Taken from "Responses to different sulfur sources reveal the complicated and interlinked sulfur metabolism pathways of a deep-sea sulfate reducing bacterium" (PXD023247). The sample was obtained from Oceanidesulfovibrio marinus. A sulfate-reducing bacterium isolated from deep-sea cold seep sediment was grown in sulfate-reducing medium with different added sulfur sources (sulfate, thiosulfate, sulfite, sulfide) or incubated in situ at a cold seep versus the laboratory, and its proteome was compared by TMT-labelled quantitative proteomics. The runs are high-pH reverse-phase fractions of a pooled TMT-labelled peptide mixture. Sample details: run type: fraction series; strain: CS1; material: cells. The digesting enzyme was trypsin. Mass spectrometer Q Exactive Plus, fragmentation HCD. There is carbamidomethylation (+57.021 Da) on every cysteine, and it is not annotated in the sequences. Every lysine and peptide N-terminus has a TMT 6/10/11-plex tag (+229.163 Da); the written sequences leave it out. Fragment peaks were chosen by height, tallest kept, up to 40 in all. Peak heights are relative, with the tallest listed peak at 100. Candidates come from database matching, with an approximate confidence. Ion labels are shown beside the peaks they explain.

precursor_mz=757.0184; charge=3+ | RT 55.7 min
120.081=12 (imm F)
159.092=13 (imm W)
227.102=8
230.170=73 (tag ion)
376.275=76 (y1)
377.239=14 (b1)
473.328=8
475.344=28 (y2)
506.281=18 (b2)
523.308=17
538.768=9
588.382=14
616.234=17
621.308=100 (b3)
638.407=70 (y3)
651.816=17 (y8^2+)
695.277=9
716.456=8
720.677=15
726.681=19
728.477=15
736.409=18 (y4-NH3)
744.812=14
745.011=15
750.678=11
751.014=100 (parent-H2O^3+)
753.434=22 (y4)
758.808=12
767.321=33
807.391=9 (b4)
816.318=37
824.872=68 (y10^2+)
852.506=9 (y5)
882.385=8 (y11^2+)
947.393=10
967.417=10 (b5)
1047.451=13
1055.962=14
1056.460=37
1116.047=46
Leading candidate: FEDWCPEWVDYVK, carrying a calcium ion in place of two protons (+37.947 Da) at an undetermined site
Estimated confidence: strong
Neutral mass: 2268.033 Da